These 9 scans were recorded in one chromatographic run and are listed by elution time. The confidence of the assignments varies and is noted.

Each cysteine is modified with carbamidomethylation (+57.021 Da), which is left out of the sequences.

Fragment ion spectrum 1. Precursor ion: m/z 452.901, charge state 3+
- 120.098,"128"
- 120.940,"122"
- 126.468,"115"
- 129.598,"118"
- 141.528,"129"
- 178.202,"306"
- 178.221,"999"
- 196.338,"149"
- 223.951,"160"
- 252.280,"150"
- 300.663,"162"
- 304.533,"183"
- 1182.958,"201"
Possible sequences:
#1 EEKQK(gg)PQAER [long shot]
#2 EEK(gg)QKPQAER [long shot]
Annotated peaks for the leading candidate: 300.663: y5(2+)

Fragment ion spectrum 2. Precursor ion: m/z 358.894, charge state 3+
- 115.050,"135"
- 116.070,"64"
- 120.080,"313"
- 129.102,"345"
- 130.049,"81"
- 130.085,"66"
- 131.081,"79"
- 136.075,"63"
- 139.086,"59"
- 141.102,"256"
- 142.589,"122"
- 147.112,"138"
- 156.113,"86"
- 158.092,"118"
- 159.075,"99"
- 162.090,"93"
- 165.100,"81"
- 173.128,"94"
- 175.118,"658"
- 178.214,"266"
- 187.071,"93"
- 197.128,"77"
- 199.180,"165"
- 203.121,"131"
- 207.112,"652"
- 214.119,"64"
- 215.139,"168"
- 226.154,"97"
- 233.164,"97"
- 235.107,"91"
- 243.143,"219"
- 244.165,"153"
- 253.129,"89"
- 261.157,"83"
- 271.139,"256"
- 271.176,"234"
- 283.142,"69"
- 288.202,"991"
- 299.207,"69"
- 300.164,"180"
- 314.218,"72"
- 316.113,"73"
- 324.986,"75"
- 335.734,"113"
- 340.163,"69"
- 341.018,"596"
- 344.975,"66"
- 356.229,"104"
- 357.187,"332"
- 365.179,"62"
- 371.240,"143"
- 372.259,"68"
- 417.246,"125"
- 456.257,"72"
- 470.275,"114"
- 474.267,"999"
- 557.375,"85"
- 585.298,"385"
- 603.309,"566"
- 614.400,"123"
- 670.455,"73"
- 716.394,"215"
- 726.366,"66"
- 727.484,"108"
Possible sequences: no peptide assigned

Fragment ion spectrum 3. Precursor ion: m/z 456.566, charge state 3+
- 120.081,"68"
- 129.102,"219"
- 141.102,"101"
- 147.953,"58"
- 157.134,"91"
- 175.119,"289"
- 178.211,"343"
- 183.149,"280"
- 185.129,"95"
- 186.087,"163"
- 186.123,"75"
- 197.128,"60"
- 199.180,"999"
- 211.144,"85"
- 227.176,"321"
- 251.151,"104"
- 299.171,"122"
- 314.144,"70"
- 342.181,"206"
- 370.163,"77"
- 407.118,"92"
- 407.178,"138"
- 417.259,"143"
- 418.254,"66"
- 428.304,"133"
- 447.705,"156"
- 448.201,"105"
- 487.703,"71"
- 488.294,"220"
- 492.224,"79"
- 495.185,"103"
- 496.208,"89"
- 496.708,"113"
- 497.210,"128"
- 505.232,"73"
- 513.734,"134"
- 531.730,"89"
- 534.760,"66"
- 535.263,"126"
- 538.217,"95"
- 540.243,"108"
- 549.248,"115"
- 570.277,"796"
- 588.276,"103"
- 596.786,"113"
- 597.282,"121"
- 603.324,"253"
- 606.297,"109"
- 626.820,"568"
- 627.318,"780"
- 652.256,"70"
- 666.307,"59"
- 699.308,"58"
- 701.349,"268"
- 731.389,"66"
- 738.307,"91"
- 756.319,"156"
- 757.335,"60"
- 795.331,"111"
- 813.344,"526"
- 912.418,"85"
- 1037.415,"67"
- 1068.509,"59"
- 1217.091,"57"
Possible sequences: no confident match

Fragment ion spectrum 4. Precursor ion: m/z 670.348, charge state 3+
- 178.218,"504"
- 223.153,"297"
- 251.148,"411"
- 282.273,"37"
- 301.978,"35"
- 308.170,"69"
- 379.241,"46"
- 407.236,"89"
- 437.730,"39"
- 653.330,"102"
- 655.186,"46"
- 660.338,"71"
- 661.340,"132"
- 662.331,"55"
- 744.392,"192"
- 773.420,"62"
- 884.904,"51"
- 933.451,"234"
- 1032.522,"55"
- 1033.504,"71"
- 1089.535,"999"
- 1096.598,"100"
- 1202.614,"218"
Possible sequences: none found

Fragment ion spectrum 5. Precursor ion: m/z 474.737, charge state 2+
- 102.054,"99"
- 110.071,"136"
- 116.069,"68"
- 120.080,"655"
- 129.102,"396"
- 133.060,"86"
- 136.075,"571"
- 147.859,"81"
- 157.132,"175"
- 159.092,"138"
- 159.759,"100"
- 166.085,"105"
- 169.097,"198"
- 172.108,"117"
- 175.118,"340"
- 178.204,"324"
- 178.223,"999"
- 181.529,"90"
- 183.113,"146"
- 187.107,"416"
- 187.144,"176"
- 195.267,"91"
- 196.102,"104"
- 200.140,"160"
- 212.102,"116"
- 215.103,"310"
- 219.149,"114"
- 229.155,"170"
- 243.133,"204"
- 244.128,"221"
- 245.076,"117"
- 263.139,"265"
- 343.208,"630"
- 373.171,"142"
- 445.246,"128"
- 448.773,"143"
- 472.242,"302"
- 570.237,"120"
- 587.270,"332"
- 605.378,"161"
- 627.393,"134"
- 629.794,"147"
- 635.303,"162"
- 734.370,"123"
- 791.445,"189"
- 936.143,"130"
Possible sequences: none found

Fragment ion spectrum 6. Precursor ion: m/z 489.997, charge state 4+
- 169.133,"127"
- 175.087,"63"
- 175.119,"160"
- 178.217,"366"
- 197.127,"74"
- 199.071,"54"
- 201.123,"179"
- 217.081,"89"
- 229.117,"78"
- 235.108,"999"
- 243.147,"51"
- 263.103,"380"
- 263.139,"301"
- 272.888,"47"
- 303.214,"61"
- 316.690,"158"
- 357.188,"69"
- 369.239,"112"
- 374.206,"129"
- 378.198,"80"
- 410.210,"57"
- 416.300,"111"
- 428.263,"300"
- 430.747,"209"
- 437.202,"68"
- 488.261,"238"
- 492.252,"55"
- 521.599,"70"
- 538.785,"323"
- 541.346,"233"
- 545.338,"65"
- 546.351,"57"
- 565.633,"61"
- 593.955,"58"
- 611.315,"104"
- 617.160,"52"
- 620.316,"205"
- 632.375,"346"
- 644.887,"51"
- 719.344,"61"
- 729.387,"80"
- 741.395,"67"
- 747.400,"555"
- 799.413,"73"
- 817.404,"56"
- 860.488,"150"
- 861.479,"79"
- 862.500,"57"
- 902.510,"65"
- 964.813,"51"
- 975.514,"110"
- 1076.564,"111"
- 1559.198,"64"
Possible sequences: no reliable match

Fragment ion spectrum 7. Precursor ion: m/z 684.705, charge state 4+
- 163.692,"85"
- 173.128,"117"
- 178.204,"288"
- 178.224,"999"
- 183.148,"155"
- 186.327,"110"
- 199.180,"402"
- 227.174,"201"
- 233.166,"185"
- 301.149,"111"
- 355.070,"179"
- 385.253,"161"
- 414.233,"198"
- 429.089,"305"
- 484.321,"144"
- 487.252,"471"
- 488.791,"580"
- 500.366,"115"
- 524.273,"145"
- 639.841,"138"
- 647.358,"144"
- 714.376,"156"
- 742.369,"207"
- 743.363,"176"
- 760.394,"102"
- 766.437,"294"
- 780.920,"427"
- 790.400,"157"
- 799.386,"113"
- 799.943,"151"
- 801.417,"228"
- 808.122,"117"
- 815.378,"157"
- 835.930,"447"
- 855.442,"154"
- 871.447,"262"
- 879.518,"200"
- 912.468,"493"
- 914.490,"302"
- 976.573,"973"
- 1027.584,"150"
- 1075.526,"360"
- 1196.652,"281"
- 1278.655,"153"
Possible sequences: none found

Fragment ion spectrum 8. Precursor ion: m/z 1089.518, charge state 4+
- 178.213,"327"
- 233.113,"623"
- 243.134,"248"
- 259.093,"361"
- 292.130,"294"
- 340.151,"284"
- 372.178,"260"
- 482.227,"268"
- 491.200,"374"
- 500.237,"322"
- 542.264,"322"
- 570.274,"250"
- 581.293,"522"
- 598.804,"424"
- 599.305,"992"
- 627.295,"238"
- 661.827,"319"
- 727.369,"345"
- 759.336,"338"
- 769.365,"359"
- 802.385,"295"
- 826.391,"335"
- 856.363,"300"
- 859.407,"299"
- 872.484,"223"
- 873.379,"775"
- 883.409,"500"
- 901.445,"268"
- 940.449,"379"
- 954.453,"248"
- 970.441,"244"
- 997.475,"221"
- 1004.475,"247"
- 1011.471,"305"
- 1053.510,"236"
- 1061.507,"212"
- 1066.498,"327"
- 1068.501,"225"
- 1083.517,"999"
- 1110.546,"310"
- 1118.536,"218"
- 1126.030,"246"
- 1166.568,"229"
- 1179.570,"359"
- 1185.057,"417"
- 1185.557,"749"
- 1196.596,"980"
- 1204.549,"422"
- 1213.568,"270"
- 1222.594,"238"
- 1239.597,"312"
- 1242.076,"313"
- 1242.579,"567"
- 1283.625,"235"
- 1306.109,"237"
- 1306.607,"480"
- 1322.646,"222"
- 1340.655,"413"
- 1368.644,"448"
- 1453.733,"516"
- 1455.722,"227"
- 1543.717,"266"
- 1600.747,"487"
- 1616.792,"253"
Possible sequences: none found

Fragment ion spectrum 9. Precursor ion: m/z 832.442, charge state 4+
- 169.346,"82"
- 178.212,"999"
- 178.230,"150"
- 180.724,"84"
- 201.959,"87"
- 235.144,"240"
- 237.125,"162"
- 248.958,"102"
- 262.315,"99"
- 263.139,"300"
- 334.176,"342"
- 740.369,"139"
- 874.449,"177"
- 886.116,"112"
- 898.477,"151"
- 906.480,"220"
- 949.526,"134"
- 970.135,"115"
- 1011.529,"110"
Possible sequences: unassigned

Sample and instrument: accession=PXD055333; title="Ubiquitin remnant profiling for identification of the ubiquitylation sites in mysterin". Sample organism: Homo sapiens. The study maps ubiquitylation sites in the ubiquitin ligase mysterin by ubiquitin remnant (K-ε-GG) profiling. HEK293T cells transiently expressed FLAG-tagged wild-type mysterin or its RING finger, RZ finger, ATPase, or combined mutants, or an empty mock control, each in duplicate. Experimental condition: strain: HEK293T; material: cells; genotype: mysterin wild type overexpression; extract: K-ε-GG ubiquitin remnant peptide enrichment. Proteins were proteolysed with trypsin. The spectra come from Orbitrap Fusion Lumos, and fragmentation was by HCD.